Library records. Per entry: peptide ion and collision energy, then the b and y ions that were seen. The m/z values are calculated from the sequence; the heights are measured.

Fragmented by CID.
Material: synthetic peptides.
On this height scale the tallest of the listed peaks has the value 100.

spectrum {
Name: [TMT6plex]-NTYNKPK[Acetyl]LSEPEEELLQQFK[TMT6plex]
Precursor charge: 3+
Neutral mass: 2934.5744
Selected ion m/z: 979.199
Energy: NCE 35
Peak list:
376.28; 24 y1
474.26; 2 b6 2+
503.32; 1 y6 2+
523.34; 23 y2
559.31; 2 b7 2+
608.32; 1 b3
615.86; 4 b8 2+
632.36; 1 y8 2+
651.40; 25 y3
659.37; 4 b9 2+
696.88; 2 y9 2+
722.37; 1 b4
723.89; 5 b10 2+
745.41; 18 y10 2+
772.42; 2 b11 2+
779.46; 34 y4
809.93; 3 y11 2+
836.94; 4 b12 2+
850.46; 21 b5
853.45; 4 y12 2+
892.55; 25 y5
901.46; 11 b13 2+
909.99; 5 y13 2+
947.51; 100 b6
965.98; 5 b14 2+
1005.63; 11 y6
1022.53; 17 b15 2+
1043.57; 18 y15 2+
1079.07; 25 b16 2+
1107.61; 1 y16 2+
1117.62; 6 b7
1134.67; 16 y7
1143.10; 9 b17 2+
1164.64; 1 y17 2+
1207.13; 10 b18 2+
1230.70; 7 b8
1246.17; 1 y18 2+
1263.71; 5 y8
1280.66; 21 b19 2+
1296.69; 2 y19 2+
1317.74; 5 b9
1392.76; 2 y9
1446.78; 13 b10
1489.81; 11 y10
1618.85; 2 y11
1672.87; 1 b12
1705.88; 1 y12
1801.92; 10 b13
}

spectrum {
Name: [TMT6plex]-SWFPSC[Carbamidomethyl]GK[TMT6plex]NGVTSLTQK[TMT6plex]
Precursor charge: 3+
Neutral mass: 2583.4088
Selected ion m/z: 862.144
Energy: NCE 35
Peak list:
317.20; 7 b1
376.28; 14 y1
503.28; 18 b2
504.33; 10 y2
588.84; 1 y9 2+
605.38; 15 y3
650.35; 34 b3
704.88; 9 b8 2+
718.47; 10 y4
747.40; 6 b4
761.90; 16 b9 2+
767.47; 12 y10 2+
790.41; 20 b10 2+
795.98; 11 y11 2+
805.50; 22 y5
834.43; 32 b5
839.94; 64 b11 2+
876.00; 4 y12 2+
890.47; 15 b12 2+
906.55; 25 y6
919.51; 14 y13 2+
933.98; 16 b13 2+
968.04; 100 y14 2+
990.52; 14 b14 2+
994.47; 3 b6
1005.61; 11 y7
1041.05; 6 b15 2+
1041.57; 33 y15 2+
1051.49; 3 b7
1062.64; 11 y8
1105.08; 9 b16 2+
1134.61; 25 y16 2+
1176.68; 8 y9
1522.79; 1 b9
1678.88; 1 b11
1779.93; 2 b12
}

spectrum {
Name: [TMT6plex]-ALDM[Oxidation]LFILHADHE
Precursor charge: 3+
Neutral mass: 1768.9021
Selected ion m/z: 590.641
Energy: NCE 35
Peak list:
285.12; 12 y2
304.62; 12 y5 2+
361.17; 12 y6 2+
400.15; 12 y3
414.29; 8 b2
417.71; 16 y7 2+
471.18; 24 y4
491.24; 12 y8 2+
529.32; 28 b3
547.79; 100 y9 2+
608.24; 48 y5
621.30; 16 y10 2+
650.37; 12 b9 2+
676.35; 52 b4
678.82; 12 y11 2+
685.89; 12 b10 2+
721.33; 48 y6
735.36; 20 y12 2+
743.40; 64 b11 2+
789.44; 60 b5
811.93; 8 b12 2+
834.41; 36 y7
936.51; 28 b6
981.48; 12 y8
1049.59; 8 b7
1162.67; 8 b8
}

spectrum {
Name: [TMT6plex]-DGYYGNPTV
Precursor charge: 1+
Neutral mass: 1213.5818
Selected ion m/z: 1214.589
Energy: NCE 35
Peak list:
345.20; 1 b1
402.22; 2 b2
565.28; 11 b3
728.35; 16 b4
785.37; 13 b5
870.40; 2 y8
899.41; 100 b6
996.46; 6 b7
1097.51; 15 b8
}

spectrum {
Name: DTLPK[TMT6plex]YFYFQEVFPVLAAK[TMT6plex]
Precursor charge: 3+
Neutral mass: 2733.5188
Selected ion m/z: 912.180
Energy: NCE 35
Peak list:
330.17; 1 b3
376.28; 17 y1
414.28; 6 y6 2+
447.31; 18 y2
474.27; 2 b6 2+
487.82; 10 y7 2+
518.35; 21 y3
537.35; 1 y8 2+
629.34; 3 b8 2+
631.43; 13 y4
702.87; 5 b9 2+
730.50; 8 y5
739.43; 2 y11 2+
766.90; 6 b10 2+
784.48; 17 b5
827.56; 100 y6
831.42; 25 b11 2+
880.96; 80 b12 2+
894.50; 30 y13 2+
947.54; 2 b6
954.49; 47 b13 2+
974.62; 41 y7
976.03; 21 y14 2+
1003.02; 5 b14 2+
1052.55; 17 b15 2+
1073.69; 13 y8
1094.61; 5 b7
1109.10; 12 b16 2+
1144.61; 28 b17 2+
1180.13; 24 b18 2+
1202.73; 5 y9
1203.19; 7 y16 2+
1257.67; 3 b8
1259.73; 6 y17 2+
1330.79; 1 y10
1404.74; 2 b9
1760.91; 3 b12
1907.98; 2 b13
}